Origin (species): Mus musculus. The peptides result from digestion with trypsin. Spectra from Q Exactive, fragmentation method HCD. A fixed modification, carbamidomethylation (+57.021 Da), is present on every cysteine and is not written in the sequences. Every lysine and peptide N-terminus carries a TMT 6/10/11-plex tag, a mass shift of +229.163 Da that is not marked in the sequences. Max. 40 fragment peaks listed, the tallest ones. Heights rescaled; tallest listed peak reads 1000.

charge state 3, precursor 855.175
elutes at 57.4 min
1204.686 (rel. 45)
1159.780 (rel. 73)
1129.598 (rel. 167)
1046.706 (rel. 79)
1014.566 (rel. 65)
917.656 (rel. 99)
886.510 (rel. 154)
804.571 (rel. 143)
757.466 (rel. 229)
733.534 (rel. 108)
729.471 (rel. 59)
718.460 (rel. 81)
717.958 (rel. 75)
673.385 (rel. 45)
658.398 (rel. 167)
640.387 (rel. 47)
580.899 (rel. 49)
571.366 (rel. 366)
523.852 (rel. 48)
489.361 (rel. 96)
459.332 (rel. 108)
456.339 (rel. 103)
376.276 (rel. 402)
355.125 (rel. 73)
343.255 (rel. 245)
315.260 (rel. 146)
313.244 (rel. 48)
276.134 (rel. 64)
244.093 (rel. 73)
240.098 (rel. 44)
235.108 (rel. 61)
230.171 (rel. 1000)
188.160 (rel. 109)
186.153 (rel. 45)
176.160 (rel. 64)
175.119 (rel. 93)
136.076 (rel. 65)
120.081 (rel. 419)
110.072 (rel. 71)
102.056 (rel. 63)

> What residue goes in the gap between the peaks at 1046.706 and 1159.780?
It works out to 113.074, which fits leucine or isoleucine (L/I) (residue mass 113.084).

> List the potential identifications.
LLDSVEQDFQLEIAKK
Certainty: 0.99

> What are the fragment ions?
imm(E) (102.06), imm(F) (120.08), intact tag (230.17), int. QD (244.09), int. FQ (276.13), a1+ (315.26), b1+ (343.26), y1+ (376.28), b2+ (456.34), y4++ (459.33), y5++ (523.85), b3+ (571.37), b4-H2O+ (640.39), b4+ (658.40), y8++ (717.96), y8++ iso1 (718.46), a5+ (729.47), y2+ (733.53), b5+ (757.47), y3+ (804.57), b6+ (886.51), y4+ (917.66), b7+ (1014.57), y5+ (1046.71), b8+ (1129.60), y6+ (1159.78)

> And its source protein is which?
Twinfilin-2 (Twf2, Q9Z0P5), residues 279 to 294.

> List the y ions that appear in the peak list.
y1, y2, y3, y4, y5, y6 and y8.

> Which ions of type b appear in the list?
b1, b2, b3, b4, b5, b6, b7 and b8.

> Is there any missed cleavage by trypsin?
1 (after K15).